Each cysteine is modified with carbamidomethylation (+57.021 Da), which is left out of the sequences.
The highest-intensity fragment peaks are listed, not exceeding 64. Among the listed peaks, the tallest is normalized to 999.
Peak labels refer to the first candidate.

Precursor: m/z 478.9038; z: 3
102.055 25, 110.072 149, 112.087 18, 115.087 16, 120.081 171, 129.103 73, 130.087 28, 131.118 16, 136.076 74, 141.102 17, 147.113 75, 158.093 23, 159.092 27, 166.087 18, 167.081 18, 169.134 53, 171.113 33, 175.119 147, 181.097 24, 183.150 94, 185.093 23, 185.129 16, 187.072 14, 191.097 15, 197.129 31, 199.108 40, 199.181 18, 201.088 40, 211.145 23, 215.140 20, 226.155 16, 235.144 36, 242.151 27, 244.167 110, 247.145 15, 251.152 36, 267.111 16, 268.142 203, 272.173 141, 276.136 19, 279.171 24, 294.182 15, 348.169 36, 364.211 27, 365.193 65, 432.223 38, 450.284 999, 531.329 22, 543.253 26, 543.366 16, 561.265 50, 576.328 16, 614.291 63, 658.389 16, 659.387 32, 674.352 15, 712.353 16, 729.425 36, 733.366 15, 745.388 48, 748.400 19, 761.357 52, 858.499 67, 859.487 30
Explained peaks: 175.119 = y(1) +R, 181.097 = y(3)^2 +AD, 432.223 = y(4) +A, 561.265 = y(5) +E, 674.352 = y(6) +L, 543.253 = b(5), 614.291 = b(6) +A, 761.357 = b(7) +F, 158.093 = y(1)-NH3, 268.142 = b(2)-H2O, 733.366 = a(7), 102.055 = E immonium, 112.087 = R-NH3 immonium, 120.081 = F immonium
Rank 1: REDAAAFLEAADR - 99%
Modified residues: none
Molecular formula: C60H95N19O22
Monoisotopic mass: 1433.6899 Da
Error: -0.2 ppm
Cleavages seen: 7 of 12
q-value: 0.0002
Protein match: Gas vesicle synthesis protein GvpL/GvpF (SRIMR7_32510, A0ABY3ZAT2)
Position in protein: 203-215
Taxon: Streptomyces rimosus
Observed mass: 1433.690 Da

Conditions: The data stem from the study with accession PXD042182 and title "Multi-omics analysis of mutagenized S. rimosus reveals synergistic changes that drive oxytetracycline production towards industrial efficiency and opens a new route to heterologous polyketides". Origin (species): Streptomyces rimosus subsp. rimosus. Experimental condition: material: cells. Protein cleavage by trypsin. The mass spectrometer used for acquisition was Q Exactive HF. Multiply charged fragments may be listed at their singly charged m/z, since the data were charge-deconvoluted.